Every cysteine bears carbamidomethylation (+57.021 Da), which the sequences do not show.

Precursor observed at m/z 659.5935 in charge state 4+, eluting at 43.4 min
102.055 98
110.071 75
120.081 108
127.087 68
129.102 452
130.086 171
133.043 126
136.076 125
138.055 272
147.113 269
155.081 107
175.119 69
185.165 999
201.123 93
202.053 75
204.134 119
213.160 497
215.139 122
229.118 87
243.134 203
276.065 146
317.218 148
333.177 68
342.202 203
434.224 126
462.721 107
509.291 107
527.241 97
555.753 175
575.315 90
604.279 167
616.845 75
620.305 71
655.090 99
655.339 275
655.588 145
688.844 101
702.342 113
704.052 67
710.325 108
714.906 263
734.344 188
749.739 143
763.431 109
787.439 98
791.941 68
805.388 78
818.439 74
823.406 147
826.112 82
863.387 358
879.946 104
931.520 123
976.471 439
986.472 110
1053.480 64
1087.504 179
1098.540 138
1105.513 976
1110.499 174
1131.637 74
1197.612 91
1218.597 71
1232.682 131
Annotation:
- imm. E, 102.06
- imm. H, 110.07
- y1-H2O, 129.10
- y1-NH3, 130.09
- a1, 133.04
- y1, 147.11
- b2, 276.07
- y3, 317.22
- b7 2+, 462.72
- y14 3+, 509.29
- b8 2+, 527.24
- b9 2+, 555.75
- b10 2+, 604.28
- y11 2+, 616.85
- precursor-H2O 4+, 655.09
- precursor-NH3 4+, 655.34
- precursor-NH3 4+ M+1, 655.59
- b12 2+, 702.34
- y19 3+, 704.05
- y13 2+, 714.91
- y20 3+, 749.74
- y14 2+, 763.43
- y21 3+, 787.44
- y15 2+, 791.94
- y7, 818.44
- y8, 931.52
- b8, 1053.48
- b9, 1110.50
- y10, 1131.64
- y11, 1232.68
Hits:
1. CDLHRLEEGPPVTTVLTREDGLK (confident)
PTMs: only the fixed ones
Intensity explained: 39%
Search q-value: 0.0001
Source protein: Pyruvate dehydrogenase E1 component subunit alpha, somatic form, mitochondrial (PDHA1, P08559)
Residues whose order the peaks leave open: C1-D2, R5-E7, P11-V12, T14-V15, T17-D20, G21-L22

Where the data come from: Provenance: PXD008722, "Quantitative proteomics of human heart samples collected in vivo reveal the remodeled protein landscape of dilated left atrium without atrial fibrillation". In terms of species, the sample is from Homo sapiens. The sample: material: right atrium biopsy; clinical group: mitral valve regurgitation; fraction: 10. The proteins had been digested by trypsin. Data were collected with HCD fragmentation on Q Exactive.